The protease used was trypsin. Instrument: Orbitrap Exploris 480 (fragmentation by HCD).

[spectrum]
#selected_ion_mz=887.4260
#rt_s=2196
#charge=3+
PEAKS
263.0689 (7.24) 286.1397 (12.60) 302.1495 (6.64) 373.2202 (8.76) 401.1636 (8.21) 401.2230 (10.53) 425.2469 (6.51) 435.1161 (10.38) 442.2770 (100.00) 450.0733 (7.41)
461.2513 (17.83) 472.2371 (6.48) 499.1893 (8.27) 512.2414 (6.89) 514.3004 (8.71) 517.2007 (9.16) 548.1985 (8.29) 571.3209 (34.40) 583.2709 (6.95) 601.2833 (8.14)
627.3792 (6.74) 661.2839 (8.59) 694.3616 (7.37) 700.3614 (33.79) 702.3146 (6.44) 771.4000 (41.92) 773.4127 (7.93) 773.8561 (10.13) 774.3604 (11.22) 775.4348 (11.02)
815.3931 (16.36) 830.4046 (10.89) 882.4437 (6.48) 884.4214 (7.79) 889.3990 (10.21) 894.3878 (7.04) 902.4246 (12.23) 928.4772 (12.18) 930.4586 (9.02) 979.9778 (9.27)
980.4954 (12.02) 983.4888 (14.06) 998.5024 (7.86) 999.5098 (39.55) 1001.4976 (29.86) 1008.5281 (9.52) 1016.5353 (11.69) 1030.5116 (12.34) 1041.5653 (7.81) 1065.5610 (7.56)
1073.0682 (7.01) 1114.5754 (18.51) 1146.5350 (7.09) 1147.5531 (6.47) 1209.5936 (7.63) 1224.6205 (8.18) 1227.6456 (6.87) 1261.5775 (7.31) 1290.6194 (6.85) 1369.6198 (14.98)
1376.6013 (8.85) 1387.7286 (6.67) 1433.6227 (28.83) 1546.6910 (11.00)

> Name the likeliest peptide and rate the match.
SVIGDEPFGVLLGDDM(+15.99)IDAEEPGIR
Conf.: secure

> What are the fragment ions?
internal-DM(+15.99) = 263.0689 | internal-IGD = 286.1397 | internal-PFG = 302.1495 | internal-LGDD = 401.1636 | y4-NH3 = 425.2469 | internal-GDDM(+15.99) = 435.1161 | y4 = 442.2770 | b5 = 472.2371 | internal-PFGVL = 514.3004 | y5 = 571.3209 | b6-H2O = 583.2709 | b6 = 601.2833 | y6 = 700.3614 | y7 = 771.4000 | y14++ = 773.8561 | y14++ isotope = 774.3604 | y15++ = 830.4046 | b9-H2O = 884.4214 | b9 = 902.4246 | b10-H2O = 983.4888 | y19-CH4SO++ = 998.5024 | y9 = 999.5098 | b10 = 1001.4976 | y19++ = 1030.5116 | b11 = 1114.5754 | y10 = 1146.5350 | y11 = 1261.5775 | y13-CH4SO = 1369.6198 | y12 = 1376.6013 | y13 = 1433.6227 | y14 = 1546.6910

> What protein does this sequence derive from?
UTP--glucose-1-phosphate uridylyltransferase (BHS09_07035, A0AAE6KR11), residues 127 to 151; the same sequence is also encoded elsewhere (other genes: 1).

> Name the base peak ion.
m/z 442.2770 is assigned as y4, that is, the last 4 residues (PGIR), charge 1+.